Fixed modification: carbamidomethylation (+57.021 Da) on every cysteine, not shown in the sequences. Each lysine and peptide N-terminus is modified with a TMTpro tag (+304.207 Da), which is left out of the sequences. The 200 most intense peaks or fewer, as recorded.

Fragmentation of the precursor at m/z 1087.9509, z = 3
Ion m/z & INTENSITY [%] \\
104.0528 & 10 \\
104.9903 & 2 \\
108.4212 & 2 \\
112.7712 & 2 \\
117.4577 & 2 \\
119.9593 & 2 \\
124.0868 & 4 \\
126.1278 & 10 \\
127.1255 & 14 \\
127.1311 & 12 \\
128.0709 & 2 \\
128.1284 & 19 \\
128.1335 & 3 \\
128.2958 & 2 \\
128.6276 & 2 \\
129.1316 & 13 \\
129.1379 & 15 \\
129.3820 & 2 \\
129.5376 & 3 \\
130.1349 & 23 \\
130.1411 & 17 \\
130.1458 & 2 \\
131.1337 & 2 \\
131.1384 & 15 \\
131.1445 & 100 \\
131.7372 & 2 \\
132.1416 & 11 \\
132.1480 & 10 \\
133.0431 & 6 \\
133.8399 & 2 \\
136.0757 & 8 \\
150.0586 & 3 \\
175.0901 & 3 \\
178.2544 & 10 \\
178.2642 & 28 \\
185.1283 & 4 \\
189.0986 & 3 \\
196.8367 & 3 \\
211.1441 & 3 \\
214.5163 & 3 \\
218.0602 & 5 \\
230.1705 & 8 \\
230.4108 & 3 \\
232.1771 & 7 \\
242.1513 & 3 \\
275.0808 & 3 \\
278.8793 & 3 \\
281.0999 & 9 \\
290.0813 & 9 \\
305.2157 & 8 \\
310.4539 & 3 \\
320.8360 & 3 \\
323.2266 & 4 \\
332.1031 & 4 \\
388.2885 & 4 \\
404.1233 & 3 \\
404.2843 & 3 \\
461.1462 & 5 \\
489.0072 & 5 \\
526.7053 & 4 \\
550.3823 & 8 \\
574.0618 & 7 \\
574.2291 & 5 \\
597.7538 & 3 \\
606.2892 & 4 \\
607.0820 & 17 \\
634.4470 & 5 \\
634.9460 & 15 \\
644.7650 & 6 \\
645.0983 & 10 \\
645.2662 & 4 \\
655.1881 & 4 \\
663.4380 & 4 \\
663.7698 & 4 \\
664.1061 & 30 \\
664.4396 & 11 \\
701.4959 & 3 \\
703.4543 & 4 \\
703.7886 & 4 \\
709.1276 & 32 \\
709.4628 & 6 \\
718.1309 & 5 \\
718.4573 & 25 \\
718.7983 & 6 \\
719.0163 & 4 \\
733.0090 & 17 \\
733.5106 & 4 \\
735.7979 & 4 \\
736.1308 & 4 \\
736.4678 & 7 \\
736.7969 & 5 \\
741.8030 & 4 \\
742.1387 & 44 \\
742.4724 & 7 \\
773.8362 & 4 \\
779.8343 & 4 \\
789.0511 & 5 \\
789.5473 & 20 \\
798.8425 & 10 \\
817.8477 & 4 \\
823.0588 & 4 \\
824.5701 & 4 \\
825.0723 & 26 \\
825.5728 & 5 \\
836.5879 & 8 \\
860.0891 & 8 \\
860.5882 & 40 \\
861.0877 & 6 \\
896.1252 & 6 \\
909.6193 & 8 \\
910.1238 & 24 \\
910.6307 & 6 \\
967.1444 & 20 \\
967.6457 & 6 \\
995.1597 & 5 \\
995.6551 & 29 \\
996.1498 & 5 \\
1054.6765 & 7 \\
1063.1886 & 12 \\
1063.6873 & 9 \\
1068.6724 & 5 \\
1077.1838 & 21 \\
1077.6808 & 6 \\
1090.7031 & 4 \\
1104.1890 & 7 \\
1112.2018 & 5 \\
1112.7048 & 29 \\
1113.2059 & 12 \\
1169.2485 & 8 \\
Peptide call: VKKPVIAAVNGYALGGGCELAMM
Estimated confidence: 0.99
Mods: only the fixed ones
Error: +1.2 ppm
Backbone bonds with an ion: 15 of 22
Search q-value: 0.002
From protein: Enoyl-CoA hydratase, mitochondrial (Echs1, Q8BH95)
Protein positions: 126-148
Protein's organism: Mus musculus
Measured neutral mass: 3260.831 Da
Stretches of unproven order: P4-V5, G15-A21
Annotation:
immonium M	104.0528
reporter	126.1278
reporter	127.1255
reporter	127.1311
reporter	128.1284
reporter	128.1335
reporter	129.1316
reporter	129.1379
reporter	130.1349
reporter	130.1411
reporter	130.1458
reporter	131.1337
reporter	131.1384
reporter	131.1445
reporter	132.1416
reporter	132.1480
immonium C(cam)	133.0431
immonium Y	136.0757
y1	150.0586
int. AAV	242.1513
int. GGC	275.0808
y2	281.0999
whole tag	305.2157
int. GGGC	332.1031
int. GGCE	404.1233
b1	404.2843
b3++	634.9460
b5++	733.0090
b5++ isotope	733.5106
b6++	789.5473
b7++	825.0723
b7++ isotope	825.5728
b2	836.5879
b8++	860.5882
b8++ isotope	861.0877
b9++	910.1238
b9++ isotope	910.6307
b10++	967.1444
b10++ isotope	967.6457
b11++	995.6551
b11++ isotope	996.1498
b12-NH3++	1068.6724
b12++	1077.1838
b12++ isotope	1077.6808
b13-NH3++	1104.1890
b13++	1112.7048
b13++ isotope	1113.2059
b14++	1169.2485

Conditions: This sample is of Mus musculus origin. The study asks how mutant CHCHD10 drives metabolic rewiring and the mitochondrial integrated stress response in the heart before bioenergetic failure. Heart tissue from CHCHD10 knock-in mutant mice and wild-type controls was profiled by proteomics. Conditions of this sample: material: heart. The protein sample was treated with trypsin for digestion. Spectra were acquired by HCD fragmentation; the instrument was Orbitrap Fusion Lumos.